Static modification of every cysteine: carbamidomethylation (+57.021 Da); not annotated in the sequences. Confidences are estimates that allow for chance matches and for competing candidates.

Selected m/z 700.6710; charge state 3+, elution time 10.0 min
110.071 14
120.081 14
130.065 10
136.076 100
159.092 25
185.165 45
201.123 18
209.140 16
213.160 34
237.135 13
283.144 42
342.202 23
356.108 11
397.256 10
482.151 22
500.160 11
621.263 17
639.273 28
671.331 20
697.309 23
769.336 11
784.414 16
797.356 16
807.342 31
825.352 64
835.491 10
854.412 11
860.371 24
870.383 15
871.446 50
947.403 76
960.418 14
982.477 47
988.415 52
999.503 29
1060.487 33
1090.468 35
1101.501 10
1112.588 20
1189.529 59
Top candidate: HVEEGSWYIQSLCNHLK, probability 99%
Modified residues: only the fixed ones; Chemical formula: C93H138N26O28S; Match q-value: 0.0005; Residues whose order the peaks leave open: H1-V2, E3-S6, C13-N14, H15-K17
Peak annotations: imm. H = 110.07 | imm. Y = 136.08 | imm. W = 159.09 | internal SL = 201.12 | a(2) = 209.14 | b(2) = 237.14 | y(3) = 397.26 | b(6)-18 = 621.26 | b(6) = 639.27 | y(5) = 671.33 | y(6) = 784.41 | a(7) = 797.36 | b(7)-18 = 807.34 | b(7) = 825.35 | y(7)-17 = 854.41 | y(7) = 871.45 | a(8) = 960.42 | y(8)-17 = 982.48 | b(8) = 988.42 | y(8) = 999.50 | b(9) = 1101.50 | y(9) = 1112.59

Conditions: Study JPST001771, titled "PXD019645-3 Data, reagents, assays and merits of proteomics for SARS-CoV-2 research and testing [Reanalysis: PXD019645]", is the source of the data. The sample: material: cells. Protease: trypsin. The mass spectrometer was Orbitrap Fusion Lumos.